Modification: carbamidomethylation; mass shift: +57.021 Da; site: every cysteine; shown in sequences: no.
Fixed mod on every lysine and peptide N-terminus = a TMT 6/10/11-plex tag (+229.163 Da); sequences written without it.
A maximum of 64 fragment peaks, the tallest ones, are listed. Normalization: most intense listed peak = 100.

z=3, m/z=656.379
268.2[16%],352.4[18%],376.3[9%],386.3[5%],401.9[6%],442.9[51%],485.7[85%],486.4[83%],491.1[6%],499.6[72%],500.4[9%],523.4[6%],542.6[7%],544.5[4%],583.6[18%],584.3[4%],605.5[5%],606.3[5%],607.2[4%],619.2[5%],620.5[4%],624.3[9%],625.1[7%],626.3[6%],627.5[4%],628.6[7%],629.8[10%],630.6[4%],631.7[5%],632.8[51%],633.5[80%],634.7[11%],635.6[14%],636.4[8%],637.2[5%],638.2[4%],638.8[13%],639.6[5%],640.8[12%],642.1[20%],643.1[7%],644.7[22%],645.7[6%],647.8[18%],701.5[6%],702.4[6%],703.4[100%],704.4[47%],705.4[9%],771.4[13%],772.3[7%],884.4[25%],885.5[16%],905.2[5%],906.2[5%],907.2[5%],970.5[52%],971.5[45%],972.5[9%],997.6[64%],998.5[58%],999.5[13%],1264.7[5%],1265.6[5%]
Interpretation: IENANLIPAVPDDK (confidence 0.99)
Modifications: only the fixed ones | Bonds covered: 7 of 13 | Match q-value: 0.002 | Source protein: Thrombospondin-1 (Thbs1, P35441)
Ion assignments: y4(2+) at 352.4, y1 at 376.3, y5(2+) at 401.9, b6(2+) at 442.9, y7(2+) at 485.7, b7(2+) at 499.6, y8(2+) at 542.6, b9(2+) at 583.6, y3 at 606.3, b10(2+) at 632.8, y4 at 703.4, y4 M+1 at 704.4, b5 at 771.4, b5 M+1 at 772.3, b6 at 884.4, b6 M+1 at 885.5, y7 at 970.5, b7 at 997.6, b10 at 1264.7

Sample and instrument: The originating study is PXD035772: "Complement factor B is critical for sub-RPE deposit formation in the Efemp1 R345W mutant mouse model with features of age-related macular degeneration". Organism: Mus musculus. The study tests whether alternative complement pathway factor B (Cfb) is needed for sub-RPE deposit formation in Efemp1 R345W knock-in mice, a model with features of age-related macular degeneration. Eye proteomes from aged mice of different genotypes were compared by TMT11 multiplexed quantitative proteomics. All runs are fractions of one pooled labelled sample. Digestion protease: trypsin. The peptide ions were fragmented by CID; the mass spectrometer was Orbitrap Fusion Lumos. Expect fragment mass errors of up to 0.5 m/z.